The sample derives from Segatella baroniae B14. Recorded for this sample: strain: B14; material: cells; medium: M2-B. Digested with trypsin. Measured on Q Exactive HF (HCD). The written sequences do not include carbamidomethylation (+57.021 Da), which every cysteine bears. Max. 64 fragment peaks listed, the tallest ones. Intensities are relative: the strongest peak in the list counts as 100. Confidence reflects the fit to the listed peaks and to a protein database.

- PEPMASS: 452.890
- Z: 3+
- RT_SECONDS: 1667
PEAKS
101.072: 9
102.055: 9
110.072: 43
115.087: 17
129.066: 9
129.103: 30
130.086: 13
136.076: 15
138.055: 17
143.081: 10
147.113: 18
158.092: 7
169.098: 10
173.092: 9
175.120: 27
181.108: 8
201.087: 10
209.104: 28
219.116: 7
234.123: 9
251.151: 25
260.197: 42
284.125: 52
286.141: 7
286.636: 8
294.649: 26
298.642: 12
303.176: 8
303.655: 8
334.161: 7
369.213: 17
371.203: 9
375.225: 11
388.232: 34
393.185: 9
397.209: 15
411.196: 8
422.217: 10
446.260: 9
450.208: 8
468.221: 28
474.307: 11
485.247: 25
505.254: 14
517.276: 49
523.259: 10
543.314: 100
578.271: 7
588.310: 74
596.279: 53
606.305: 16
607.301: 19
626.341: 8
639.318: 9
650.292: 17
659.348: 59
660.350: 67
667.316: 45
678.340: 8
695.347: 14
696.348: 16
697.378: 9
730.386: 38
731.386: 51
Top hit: HATTGQAM(+15.99)PADLK
ID confidence: confident
Molecular formula: C56H93N17O20S
Share of listed intensity explained: 42%
Cleavages seen: 10 of 12
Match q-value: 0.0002
Observed mass: 1355.648 Da
Labelled peaks: 543.314 -> y5, 596.279 -> b6, 284.125 -> PAD internal, 667.316 -> b7, 110.072 -> imm(H), 260.197 -> y2, 129.103 -> y1-H2O, 209.104 -> b2, 468.221 -> b5, 147.113 -> y1, 650.292 -> b7-NH3, 397.209 -> PADL internal, 130.086 -> y1-NH3, 298.642 -> b6++, 375.225 -> y3, 101.072 -> imm(Q), 639.318 -> a7, 446.260 -> y4, 393.185 -> b4-H2O, 450.208 -> b5-H2O, 411.196 -> b4, 181.108 -> a2, 578.271 -> b6-H2O, 334.161 -> b7++
Probably mixed in: LHGNTTAAAENVR (3+), giving 175.120 -> y1, 251.151 -> b2, 388.232 -> y3, 422.217 -> b4, 517.276 -> y4, 523.259 -> b5, 588.310 -> y5, 659.348 -> y6, 695.347 -> b7, 730.386 -> y7